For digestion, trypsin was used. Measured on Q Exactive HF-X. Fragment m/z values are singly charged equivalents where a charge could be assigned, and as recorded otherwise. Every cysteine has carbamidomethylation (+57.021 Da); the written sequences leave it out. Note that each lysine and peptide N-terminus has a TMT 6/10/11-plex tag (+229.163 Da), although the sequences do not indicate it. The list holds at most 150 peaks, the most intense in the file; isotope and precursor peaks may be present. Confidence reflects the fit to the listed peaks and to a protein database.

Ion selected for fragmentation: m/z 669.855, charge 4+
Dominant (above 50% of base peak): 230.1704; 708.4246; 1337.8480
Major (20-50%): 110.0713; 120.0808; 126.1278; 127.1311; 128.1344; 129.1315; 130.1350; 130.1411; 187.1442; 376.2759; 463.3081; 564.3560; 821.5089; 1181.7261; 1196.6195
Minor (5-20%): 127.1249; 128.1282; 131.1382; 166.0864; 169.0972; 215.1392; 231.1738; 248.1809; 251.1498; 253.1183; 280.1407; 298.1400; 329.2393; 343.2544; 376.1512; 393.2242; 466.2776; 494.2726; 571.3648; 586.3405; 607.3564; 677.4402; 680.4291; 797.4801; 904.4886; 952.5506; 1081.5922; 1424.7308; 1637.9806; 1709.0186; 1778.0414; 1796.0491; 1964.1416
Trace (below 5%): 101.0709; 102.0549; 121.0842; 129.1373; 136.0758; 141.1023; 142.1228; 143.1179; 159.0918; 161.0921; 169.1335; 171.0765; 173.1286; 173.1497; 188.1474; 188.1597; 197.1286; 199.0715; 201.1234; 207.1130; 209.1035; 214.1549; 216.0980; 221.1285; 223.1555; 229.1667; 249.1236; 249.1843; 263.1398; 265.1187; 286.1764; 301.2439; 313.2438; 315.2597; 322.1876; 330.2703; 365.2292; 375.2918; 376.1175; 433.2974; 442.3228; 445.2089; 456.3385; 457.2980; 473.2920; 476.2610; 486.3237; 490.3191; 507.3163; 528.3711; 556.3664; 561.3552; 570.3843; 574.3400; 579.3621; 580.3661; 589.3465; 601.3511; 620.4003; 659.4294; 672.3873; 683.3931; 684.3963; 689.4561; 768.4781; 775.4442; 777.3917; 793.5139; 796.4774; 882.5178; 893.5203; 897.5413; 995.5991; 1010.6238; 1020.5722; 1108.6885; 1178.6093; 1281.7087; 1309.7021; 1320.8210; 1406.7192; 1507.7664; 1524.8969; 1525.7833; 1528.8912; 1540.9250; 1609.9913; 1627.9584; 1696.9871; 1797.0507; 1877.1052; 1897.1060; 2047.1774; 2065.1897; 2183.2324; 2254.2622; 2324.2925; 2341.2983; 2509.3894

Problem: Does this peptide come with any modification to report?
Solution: No reportable modification.

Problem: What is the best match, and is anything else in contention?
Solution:
1) VIEHIMEDLDTNADKQLSF: 0.99

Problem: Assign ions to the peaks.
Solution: 166.0864 y1, 253.1183 y2, 329.2393 b1, 442.3228 b2, 571.3648 b3, 708.4246 b4, 821.5089 b5, 952.5506 b6, 1081.5922 b7, 1196.6195 b8, 1309.7021 b9, 1424.7308 b10, 1525.7833 b11, 1178.6093 b8-H2O, 1406.7192 b10-H2O, 1507.7664 b11-H2O, 301.2439 a1, 680.4291 a4, 793.5139 a5, 1281.7087 a9, 376.1175 int(MED), 601.3511 int(DKQ), 672.3873 int(ADKQ), 101.0709 imm. Q, 102.0549 imm. E, 110.0713 imm. H, 120.0808 imm. F, 230.1704 intact tag, 126.1278 reporter ion, 127.1249 reporter ion, 127.1311 reporter ion, 128.1282 reporter ion, 128.1344 reporter ion, 129.1315 reporter ion, 129.1373 reporter ion, 130.1350 reporter ion, 130.1411 reporter ion, 131.1382 reporter ion, 121.0842 imm. F isotope, 231.1738 intact tag isotope

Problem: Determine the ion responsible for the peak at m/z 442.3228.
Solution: That peak, m/z 442.3228, is b2: the first 2 residues (VI), charge 1+.

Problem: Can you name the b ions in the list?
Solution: b1, b2, b3, b4, b5, b6, b7, b8, b9, b10 and b11.

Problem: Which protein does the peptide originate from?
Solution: Protein S100-A9 (S100A9, P06702), residues 58 to 76.